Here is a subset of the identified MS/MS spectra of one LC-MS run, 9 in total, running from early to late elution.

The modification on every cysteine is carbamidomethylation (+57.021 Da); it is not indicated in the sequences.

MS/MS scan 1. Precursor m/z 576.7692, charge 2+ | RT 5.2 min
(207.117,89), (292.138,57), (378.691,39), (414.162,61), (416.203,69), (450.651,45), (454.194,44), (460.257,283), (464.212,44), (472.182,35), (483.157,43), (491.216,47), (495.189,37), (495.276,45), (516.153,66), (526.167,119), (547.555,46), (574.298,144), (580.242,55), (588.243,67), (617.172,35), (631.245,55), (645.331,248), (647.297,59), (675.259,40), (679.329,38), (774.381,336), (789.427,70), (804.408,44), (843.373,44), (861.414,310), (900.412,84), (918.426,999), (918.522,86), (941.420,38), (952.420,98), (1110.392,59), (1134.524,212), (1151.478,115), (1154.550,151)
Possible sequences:
1. SFGSEANPTSR | confident, 99%
Precursor error: +2.7 ppm; Bonds covered: 6 of 10
Annotated peaks: 460.257 = y4; 574.298 = y5; 645.331 = y6; 774.381 = y7; 861.414 = y8; 918.426 = y9; 378.691 = y7-H2O^2; 900.412 = y9-H2O; 207.117 = a2

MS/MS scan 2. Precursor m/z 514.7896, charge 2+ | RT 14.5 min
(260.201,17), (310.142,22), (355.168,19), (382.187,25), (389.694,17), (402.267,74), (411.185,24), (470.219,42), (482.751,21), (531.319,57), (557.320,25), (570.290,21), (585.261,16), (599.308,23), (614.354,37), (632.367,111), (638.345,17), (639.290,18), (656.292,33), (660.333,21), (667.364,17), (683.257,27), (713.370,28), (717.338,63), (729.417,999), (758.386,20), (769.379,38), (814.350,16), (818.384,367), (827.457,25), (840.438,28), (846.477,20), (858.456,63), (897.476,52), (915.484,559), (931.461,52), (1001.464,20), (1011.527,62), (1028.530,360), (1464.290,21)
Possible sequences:
1. IGEPTEAALK | confident, 99%
Precursor error: +9.4 ppm; Bonds covered: 7 of 9
Annotated peaks: 260.201 = y2; 402.267 = y4; 531.319 = y5; 632.367 = y6; 729.417 = y7; 858.456 = y8; 915.484 = y9; 769.379 = b8; 614.354 = y6-H2O; 840.438 = y8-H2O; 897.476 = y9-H2O

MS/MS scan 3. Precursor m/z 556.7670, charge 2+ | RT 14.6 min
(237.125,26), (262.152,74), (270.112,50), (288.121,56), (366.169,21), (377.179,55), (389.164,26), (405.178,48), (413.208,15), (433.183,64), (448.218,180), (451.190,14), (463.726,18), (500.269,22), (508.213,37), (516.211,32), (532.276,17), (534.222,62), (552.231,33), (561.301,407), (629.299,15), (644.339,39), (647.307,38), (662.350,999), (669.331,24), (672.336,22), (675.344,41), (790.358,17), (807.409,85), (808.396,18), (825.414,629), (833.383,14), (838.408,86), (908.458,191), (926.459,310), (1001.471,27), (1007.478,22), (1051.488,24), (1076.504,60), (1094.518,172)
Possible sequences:
1. DATYTLADSR | confident, 99%
Precursor error: +4.4 ppm; Bonds covered: 7 of 9
Annotated peaks: 262.152 = y2; 377.179 = y3; 448.218 = y4; 561.301 = y5; 662.350 = y6; 825.414 = y7; 413.208 = y7^2; 926.459 = y8; 288.121 = b3; 451.190 = b4; 552.231 = b5; 644.339 = y6-H2O; 807.409 = y7-H2O; 808.396 = y7-NH3; 908.458 = y8-H2O; 270.112 = b3-H2O; 534.222 = b5-H2O; 647.307 = b6-H2O; 366.169 = internal-TYT

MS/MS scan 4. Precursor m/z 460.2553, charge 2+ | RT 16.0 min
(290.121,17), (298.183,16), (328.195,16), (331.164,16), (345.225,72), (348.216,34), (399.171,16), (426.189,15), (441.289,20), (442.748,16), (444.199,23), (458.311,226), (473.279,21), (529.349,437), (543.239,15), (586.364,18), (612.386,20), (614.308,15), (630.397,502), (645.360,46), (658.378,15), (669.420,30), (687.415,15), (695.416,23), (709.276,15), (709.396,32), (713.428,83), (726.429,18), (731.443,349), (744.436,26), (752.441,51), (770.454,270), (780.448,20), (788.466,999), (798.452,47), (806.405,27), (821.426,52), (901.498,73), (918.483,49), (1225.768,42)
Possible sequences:
1. MGTTAIGIR | confident, 99%
Precursor error: +0.4 ppm; Bonds covered: 6 of 8
Annotated peaks: 345.225 = y3; 458.311 = y4; 529.349 = y5; 630.397 = y6; 731.443 = y7; 788.466 = y8; 290.121 = b3; 441.289 = y4-NH3; 612.386 = y6-H2O; 713.428 = y7-H2O; 770.454 = y8-H2O; 331.164 = internal-GTTA

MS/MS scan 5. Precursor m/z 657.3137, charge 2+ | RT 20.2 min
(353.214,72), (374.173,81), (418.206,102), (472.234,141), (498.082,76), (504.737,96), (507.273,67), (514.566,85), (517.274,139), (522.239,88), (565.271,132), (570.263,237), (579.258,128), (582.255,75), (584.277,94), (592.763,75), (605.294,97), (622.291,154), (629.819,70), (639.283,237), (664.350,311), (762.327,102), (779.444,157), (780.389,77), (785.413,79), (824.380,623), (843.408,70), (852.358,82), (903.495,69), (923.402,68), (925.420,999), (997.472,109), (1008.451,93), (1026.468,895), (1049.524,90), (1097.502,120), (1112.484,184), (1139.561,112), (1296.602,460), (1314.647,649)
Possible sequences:
1. SSLTTCFVENR | confident, 99%
Precursor error: +3.6 ppm; Bonds covered: 7 of 10
Annotated peaks: 418.206 = y3; 517.274 = y4; 664.350 = y5; 824.380 = y6; 925.420 = y7; 1026.468 = y8; 1139.561 = y9; 1008.451 = y8-H2O; 504.737 = y8-H2O^2; 605.294 = y10-NH3^2; 472.234 = b5-H2O

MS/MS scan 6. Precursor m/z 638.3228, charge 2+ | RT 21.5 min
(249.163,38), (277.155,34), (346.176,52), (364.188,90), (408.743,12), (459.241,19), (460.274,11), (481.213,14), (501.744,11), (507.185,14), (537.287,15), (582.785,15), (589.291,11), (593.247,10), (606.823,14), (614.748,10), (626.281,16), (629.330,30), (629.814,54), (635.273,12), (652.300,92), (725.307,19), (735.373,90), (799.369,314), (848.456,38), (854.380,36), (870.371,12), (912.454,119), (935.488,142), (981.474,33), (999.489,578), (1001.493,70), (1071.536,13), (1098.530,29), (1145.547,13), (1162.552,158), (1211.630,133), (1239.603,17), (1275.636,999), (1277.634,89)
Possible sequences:
1. LYSIFDM(+15.99)DKK | confident, 99%
Precursor error: +7.3 ppm; Bonds covered: 5 of 9
Annotated peaks: 652.300 = y5; 799.369 = y6; 912.454 = y7; 999.489 = y8; 1162.552 = y9; 277.155 = b2; 364.188 = b3; 635.273 = y5-NH3; 735.373 = y6-CH4SO; 848.456 = y7-CH4SO; 935.488 = y8-CH4SO; 981.474 = y8-H2O; 346.176 = b3-H2O; 249.163 = a2; 629.814 = precursor-NH3^2; 1275.636 = precursor

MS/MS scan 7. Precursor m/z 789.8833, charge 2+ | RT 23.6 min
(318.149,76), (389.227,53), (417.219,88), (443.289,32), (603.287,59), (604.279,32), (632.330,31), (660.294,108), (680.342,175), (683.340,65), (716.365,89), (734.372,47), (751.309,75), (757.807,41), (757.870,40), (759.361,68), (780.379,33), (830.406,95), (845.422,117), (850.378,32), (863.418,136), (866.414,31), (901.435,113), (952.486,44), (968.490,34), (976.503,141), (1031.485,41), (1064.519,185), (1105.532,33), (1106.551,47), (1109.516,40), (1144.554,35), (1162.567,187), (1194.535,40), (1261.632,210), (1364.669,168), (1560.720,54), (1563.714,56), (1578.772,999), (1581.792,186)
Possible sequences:
1. M(+15.99)AVVGELEVSAADSGK | fairly confident, 90%
Precursor error: -5.5 ppm; Bonds covered: 6 of 15
Annotated peaks: 734.372 = y8; 863.418 = y9; 976.503 = y10; 1105.532 = y11; 1162.567 = y12; 1261.632 = y13; 318.149 = b3; 417.219 = b4; 603.287 = b6; 716.365 = b7; 845.422 = b8; 1144.554 = y12-H2O; 389.227 = a4; 1578.772 = precursor

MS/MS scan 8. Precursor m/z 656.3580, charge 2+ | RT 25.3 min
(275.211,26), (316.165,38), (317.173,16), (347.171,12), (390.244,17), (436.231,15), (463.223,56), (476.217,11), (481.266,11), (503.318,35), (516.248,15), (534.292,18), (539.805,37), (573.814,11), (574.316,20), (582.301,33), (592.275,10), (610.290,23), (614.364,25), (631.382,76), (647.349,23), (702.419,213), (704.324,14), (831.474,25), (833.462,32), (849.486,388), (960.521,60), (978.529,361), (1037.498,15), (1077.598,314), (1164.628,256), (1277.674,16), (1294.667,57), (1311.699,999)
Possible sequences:
1. FSVEFAQLDKK | confident, 99%
Precursor error: +11.0 ppm; Bonds covered: 8 of 10
Annotated peaks: 275.211 = y2; 503.318 = y4; 631.382 = y5; 702.419 = y6; 849.486 = y7; 978.529 = y8; 1077.598 = y9; 1164.628 = y10; 463.223 = b4; 610.290 = b5; 1037.498 = b9; 831.474 = y7-H2O; 960.521 = y8-H2O; 573.814 = y10-H2O^2; 316.165 = b3-H2O; 592.275 = b5-H2O; 647.349 = precursor-H2O^2; 1311.699 = precursor; 347.171 = internal-FAQ; 476.217 = internal-EFAQ

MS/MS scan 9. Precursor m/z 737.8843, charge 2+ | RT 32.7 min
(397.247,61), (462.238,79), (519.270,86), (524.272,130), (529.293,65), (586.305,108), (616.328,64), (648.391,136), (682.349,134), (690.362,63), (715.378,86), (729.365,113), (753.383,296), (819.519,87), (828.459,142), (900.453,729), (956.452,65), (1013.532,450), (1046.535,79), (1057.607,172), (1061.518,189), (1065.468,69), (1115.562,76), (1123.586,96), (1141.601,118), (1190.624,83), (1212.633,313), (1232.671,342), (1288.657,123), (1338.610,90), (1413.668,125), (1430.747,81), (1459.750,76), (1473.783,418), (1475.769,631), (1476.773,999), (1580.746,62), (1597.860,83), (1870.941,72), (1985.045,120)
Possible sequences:
1. YVAQLFAYGDSLK | confident, 99%
Precursor error: +2.5 ppm; Bonds covered: 6 of 12
Annotated peaks: 682.349 = y6; 753.383 = y7; 900.453 = y8; 1013.532 = y9; 1141.601 = y10; 1212.633 = y11; 462.238 = b4; 1123.586 = y10-H2O; 729.365 = precursor-NH3^2

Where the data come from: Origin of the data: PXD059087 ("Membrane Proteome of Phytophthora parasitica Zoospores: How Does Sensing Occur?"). Sample from Phytophthora nicotianae. Sample details: material: zoospore flagella membrane fraction; time: zoospore stage; medium: V8 liquid medium, then 2% water agar for 7 days, zoospores released in water; extract: membrane-enriched (Mem-PER), SDS-PAGE gel band in-gel tryptic digest. Protease for the digest: trypsin. Mass spectrometer used: timsTOF Pro.